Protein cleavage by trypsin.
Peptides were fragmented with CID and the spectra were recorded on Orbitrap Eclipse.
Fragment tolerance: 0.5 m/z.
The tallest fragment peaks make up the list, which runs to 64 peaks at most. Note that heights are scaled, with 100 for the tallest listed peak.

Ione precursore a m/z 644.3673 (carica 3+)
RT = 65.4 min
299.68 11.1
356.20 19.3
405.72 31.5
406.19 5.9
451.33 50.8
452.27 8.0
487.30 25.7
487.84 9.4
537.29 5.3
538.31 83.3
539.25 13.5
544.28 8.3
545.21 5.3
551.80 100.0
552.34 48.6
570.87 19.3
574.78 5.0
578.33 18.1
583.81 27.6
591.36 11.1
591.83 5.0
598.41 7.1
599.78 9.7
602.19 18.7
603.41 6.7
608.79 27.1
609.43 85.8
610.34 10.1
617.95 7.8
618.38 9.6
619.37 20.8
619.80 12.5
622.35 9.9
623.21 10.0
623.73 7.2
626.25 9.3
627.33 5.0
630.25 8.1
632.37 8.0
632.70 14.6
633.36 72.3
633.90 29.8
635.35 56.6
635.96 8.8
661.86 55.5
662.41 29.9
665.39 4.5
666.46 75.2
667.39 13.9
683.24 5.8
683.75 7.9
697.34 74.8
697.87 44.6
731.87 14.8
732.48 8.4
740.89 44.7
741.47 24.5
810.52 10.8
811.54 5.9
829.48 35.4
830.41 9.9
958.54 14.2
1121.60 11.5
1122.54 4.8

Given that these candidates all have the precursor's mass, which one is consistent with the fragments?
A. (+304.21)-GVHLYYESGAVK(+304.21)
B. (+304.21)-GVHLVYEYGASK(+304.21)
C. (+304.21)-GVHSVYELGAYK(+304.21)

Candidate B: (+304.21)-GVHLVYEYGASK(+304.21).

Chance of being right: 99%
Interpreted peaks: 299.68 b3++ | 356.20 b4++ | 405.72 b5++ | 451.33 y1 | 452.27 y1 iso1 | 487.30 b6++ | 538.31 y2 | 539.25 y2 iso1 | 551.80 b7++ | 591.36 y3-H2O | 598.41 b3 | 609.43 y3 | 610.34 y3 iso1 | 633.36 b8++ | 661.86 b9++ | 666.46 y4 | 697.34 b10++ | 731.87 b11-H2O++ | 740.89 b11++ | 810.52 b5 | 829.48 y5 | 830.41 y5 iso1 | 958.54 y6 | 1121.60 y7 | 1122.54 y7 iso1